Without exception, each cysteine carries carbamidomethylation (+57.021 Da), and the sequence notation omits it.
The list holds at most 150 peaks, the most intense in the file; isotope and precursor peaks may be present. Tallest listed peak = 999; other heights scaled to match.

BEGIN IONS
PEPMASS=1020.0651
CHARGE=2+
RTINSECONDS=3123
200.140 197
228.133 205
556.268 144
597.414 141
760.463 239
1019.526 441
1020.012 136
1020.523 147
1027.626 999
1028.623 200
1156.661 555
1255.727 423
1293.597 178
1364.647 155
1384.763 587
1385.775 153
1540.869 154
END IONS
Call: NIAAEGVEVEPAVYPLVIR
Match confidence: 0.99
Also possible: none
Modifications: none | Calculated mass: 2038.1099 Da | Cleavages seen: 9 of 18 | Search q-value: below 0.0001 | Observed mass: 2038.116 Da | Order taken from the database: N1-I2, A3-E5, P11-V13, P15-R19
Assigned peaks: 597.414 (y5), 760.463 (y6), 1027.626 (y9), 1156.661 (y10), 1255.727 (y11), 1384.763 (y12), 1540.869 (y14), 228.133 (b2), 556.268 (b6), 200.140 (a2), 1028.623 (y9 isotope), 1385.775 (y12 isotope)

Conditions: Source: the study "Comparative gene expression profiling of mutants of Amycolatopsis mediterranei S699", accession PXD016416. The origin of the sample is Amycolatopsis mediterranei S699. Sample conditions: material: cells. enzyme=trypsin. Measured on Q Exactive.